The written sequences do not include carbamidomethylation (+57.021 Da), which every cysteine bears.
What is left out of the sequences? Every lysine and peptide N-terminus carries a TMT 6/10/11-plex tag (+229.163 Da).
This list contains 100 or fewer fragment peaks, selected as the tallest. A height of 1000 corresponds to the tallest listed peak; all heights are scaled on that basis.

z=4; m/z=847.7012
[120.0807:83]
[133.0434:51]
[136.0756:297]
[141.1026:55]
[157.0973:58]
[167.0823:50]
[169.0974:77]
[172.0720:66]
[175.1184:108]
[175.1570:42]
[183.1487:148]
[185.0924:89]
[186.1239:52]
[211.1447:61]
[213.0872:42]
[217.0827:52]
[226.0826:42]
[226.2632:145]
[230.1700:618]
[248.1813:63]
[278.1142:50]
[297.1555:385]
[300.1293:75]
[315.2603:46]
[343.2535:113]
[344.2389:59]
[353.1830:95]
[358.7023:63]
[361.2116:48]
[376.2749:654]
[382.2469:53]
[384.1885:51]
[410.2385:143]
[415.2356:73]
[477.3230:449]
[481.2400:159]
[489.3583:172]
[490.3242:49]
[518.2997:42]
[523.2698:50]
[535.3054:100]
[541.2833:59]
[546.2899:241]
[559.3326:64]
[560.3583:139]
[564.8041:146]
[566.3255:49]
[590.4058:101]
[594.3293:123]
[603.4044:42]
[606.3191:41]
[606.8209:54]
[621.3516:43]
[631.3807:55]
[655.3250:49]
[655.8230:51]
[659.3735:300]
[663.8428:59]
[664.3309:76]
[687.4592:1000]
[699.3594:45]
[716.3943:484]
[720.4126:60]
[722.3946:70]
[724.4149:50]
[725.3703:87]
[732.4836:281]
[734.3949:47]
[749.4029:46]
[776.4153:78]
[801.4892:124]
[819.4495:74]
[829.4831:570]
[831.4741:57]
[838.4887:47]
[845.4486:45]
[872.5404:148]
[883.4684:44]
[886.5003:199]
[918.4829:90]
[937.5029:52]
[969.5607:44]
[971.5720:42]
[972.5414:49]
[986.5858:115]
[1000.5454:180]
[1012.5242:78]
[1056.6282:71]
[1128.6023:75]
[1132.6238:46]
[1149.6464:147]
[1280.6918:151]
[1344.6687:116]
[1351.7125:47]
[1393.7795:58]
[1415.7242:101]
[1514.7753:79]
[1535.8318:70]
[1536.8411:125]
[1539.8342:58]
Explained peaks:
376.27,y1
477.32,y2
590.41,y3
687.46,y4
344.24,y4^2
872.54,y6
986.59,y7
1149.65,y8
1280.69,y9
1393.78,y10
937.50,y15^2
361.21,b1
546.29,b3
659.37,b4
716.39,b5
829.48,b6
886.50,b7
1000.55,b8
1128.60,b9
1344.67,b11
1415.72,b12
1514.78,b13
969.56,y7-NH3
1132.62,y8-NH3
566.33,y8-H2O^2
699.36,b5-NH3
518.30,a3
631.38,a4
801.49,a6
141.10,internal PA-CO
157.10,internal PS-CO
167.08,internal PS-H2O
169.10,internal PA
172.07,internal GN
183.15,internal PI-CO
185.09,internal PS
211.14,internal PI
217.08,internal TD
278.11,internal YN
297.16,internal PAQ
300.13,internal GNQ
353.18,internal PSPA
384.19,internal SPAQ
410.24,internal PAQI
481.24,internal PSPAQ
541.28,internal PAQIM
136.08,immonium Y
230.17,cleaved tag
Peptide matches:
1) MGQLGLGNQTDAVPSPAQIMYNGQPITK [very high, 99%]
Modified residues: only the fixed ones
Elemental formula: C142[13C]8H245N37[15N]2O45S2
Precursor mass error: +0.7 ppm
Matched intensity: 68%
Protein match: Protein RCC2 (RCC2, Q9P258)
Residues: 231-258
Observed mass: 3386.776 Da
Residues the ladder does not order: G2-Q3, T10-D11, P14-Q18, G23-Q24

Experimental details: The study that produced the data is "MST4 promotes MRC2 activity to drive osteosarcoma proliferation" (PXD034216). Source species: Homo sapiens. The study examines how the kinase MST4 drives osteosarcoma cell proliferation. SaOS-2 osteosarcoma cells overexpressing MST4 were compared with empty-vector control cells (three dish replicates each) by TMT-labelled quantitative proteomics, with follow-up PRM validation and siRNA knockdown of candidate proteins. Sample details: strain: SaOS-2; material: osteosarcoma cells; tmt mix: MST4 overexpression and empty vector control, three replicates each. Cleaved with trypsin. Note that the data were acquired on Orbitrap Fusion with HCD fragmentation.